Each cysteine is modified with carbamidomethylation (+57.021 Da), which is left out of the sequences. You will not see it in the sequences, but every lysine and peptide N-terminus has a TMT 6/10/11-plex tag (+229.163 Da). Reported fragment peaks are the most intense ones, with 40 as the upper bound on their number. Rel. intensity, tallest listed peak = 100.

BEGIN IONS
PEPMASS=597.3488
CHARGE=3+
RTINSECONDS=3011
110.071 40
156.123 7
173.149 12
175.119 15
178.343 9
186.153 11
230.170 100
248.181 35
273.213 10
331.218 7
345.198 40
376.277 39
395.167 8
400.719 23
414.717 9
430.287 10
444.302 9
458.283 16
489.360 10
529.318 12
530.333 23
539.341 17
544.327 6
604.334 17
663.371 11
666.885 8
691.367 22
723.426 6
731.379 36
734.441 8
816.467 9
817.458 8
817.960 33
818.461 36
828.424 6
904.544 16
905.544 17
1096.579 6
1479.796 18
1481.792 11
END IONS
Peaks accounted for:
y1 +K 376.277
y2 +Y 539.341
y4²⁺ +YK 530.333
y7²⁺ +ASD 666.885
y8²⁺ +I 723.426
b1 +D 345.198
b2 +I 458.283
b3 +A 529.318
b5 +SD 731.379
a2 430.287
intact tag 230.170
Likeliest peptide: DIASDYKYK 99%
Mods: only the fixed ones
Calculated mass: 1789.0230 Da
Matched intensity: 42%
Bond coverage: 6 of 8
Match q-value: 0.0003
From protein: Nebulin (NEB, P20929)
Neutral mass: 1789.025 Da

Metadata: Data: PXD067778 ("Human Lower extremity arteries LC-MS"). Source organism: Homo sapiens. The study screens proteins in lower extremity arteries from patients with type 2 diabetes and from non-diabetic controls to find therapeutic targets for diabetic vascular complications. Three diabetic and three control artery samples, obtained at amputation, were labelled with a 6-plex TMT and measured together in repeated injections. Sample details: material: lower extremity artery. The proteins underwent trypsin digestion. MS instrument: TripleTOF 5600 | fragmentation: HCD.